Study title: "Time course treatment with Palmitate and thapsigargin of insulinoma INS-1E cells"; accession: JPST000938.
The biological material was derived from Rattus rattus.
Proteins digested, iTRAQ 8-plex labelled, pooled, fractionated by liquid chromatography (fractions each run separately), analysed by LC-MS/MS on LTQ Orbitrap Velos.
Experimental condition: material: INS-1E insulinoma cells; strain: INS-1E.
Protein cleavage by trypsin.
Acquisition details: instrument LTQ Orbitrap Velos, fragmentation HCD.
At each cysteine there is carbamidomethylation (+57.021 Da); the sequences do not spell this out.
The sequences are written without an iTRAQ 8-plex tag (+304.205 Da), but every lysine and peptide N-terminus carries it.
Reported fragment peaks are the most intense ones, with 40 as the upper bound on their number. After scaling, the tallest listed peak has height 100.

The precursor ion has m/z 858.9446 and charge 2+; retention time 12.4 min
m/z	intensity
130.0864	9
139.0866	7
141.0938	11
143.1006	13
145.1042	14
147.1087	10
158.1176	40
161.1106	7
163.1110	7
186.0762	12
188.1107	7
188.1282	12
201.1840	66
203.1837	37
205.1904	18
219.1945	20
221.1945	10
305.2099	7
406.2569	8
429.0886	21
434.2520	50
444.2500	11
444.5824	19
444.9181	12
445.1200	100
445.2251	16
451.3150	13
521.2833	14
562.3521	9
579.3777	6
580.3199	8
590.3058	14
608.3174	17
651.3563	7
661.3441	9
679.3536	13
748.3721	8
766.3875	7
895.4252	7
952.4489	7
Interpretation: ESSASEGADQK
Assignment confidence: 0.99
Modified residues: only the fixed ones; Chemical formula: C56[13C]14H117N19[15N]2O28; Calculated mass: 1715.8787 Da; Precursor error: -2.4 ppm; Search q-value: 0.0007
Ion assignments: 434.2520 (b1), 608.3174 (b3), 521.2833 (b2), 590.3058 (b3-H2O), 679.3536 (b4), 451.3150 (y1), 562.3521 (y2-NH3), 661.3441 (b4-H2O), 580.3199 (a3), 406.2569 (a1), 748.3721 (b5-H2O), 651.3563 (a4), 952.4489 (b7), 305.2099 (cleaved tag), 766.3875 (b5), 895.4252 (b6), 579.3777 (y2)